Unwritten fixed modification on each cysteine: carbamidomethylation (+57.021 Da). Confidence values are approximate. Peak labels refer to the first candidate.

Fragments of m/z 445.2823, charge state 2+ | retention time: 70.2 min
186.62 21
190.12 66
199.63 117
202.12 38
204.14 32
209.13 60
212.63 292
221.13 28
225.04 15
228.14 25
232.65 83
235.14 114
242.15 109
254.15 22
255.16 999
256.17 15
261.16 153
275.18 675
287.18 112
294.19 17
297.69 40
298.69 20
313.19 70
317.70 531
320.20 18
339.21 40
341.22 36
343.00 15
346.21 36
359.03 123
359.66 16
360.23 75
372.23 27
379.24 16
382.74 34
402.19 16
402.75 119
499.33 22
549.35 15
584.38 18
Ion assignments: none made
Peptide candidates: none found

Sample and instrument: Digestion of the proteins employed trypsin. The spectra come from Q Exactive, and fragmentation was by HCD.